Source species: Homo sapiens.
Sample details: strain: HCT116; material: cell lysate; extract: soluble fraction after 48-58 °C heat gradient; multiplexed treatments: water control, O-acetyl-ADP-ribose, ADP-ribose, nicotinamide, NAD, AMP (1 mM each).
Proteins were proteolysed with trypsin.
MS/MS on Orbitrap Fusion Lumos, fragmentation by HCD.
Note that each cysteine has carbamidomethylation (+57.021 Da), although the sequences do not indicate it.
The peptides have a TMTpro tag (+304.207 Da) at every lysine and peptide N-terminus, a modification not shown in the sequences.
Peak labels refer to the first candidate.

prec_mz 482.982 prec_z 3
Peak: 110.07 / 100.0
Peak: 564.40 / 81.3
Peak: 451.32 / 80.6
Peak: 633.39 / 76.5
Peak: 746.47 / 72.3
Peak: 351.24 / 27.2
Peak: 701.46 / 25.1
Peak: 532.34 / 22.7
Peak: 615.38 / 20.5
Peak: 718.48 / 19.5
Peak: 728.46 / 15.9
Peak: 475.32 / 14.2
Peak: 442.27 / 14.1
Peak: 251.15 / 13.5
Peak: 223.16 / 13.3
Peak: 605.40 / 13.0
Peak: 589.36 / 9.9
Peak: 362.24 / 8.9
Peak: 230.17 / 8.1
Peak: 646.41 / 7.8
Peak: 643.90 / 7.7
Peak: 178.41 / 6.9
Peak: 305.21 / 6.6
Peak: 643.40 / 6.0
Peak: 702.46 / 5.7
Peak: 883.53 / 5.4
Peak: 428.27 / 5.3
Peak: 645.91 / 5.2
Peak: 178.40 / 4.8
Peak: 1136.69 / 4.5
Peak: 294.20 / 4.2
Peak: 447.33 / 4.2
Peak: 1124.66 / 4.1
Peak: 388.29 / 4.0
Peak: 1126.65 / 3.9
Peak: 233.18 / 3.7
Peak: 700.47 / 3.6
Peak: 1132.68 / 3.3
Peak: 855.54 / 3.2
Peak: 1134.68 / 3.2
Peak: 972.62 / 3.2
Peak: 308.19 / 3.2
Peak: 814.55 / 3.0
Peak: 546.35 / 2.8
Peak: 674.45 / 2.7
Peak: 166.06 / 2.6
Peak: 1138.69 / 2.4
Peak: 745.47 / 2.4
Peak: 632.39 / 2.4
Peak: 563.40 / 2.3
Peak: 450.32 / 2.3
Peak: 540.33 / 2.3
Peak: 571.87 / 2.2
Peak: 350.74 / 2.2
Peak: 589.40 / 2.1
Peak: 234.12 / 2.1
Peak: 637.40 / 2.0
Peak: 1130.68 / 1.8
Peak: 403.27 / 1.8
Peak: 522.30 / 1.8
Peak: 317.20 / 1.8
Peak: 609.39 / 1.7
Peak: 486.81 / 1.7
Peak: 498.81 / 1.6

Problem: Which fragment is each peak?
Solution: 451.32 [y(1)+], 564.40 [y(2)+], 701.46 [y(3)+], 351.24 [y(3)++], 814.55 [y(4)+], 972.62 [y(6)+], 486.81 [y(6)++], 362.24 [b(1)+], 475.32 [b(2)+], 532.34 [b(3)+], 633.39 [b(4)+], 746.47 [b(5)+], 883.53 [b(6)+], 442.27 [b(6)++], 498.81 [b(7)++], 615.38 [b(4)-H2O+], 728.46 [b(5)-H2O+], 447.33 [a(2)+], 605.40 [a(4)+], 718.48 [a(5)+], 855.54 [a(6)+], 223.16 [internal LH-CO], 251.15 [internal LH], 110.07 [imm. H], 305.21 [whole tag]

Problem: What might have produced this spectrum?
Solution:
1) GIGTLHLK 0.99

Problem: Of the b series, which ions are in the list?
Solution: b1, b2, b3, b4, b5, b6 and b7.

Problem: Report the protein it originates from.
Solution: Nuclear pore complex protein Nup50 (NUP50, Q9UKX7), residues 377 to 384.

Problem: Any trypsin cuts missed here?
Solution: None were missed.

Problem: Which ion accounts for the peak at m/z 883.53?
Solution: For m/z 883.53, the assignment is b(6)+: the first 6 residues (GIGTLH), charge 1+.